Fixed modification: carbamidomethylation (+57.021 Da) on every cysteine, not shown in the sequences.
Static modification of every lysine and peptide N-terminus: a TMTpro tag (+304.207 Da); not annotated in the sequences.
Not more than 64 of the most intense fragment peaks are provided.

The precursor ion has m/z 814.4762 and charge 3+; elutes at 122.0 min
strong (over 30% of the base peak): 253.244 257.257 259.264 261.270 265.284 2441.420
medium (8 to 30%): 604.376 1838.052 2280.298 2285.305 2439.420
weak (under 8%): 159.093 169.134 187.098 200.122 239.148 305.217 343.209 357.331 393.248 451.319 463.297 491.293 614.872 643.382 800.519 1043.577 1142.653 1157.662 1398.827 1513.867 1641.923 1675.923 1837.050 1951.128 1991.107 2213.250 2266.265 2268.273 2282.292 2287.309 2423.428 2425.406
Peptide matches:
  WLPVQDLGTEDKK 90%
Modified residues: only the fixed ones | Molecular formula: C93[13C]21H184N20[15N]6O31 | Calculated mass: 2440.4147 Da | Error: -3.3 ppm | Bonds covered: 8 of 12 | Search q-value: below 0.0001 | Protein's organism: Cricetulus griseus | Order taken from the database: P3-V4, T9-K12
Ions assigned:
159.09	imm W
451.32	y1
463.30	a1
491.29	b1
604.38	b2
614.87	y5^2
643.38	y6^2
1043.58	b6
1513.87	y8
1641.92	y9
1838.05	y11
1951.13	y12
1991.11	b12
2441.42	parent

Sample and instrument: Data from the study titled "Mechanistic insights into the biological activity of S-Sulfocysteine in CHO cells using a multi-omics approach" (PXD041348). Sample organism: Cricetulus griseus. Recorded for this sample: run type: fraction series; strain: CHO-K1 GS; material: cells; extract: tryptic peptides, high pH reversed-phase fraction; fraction: fraction 3. The peptides result from digestion with trypsin. Measured on timsTOF Pro.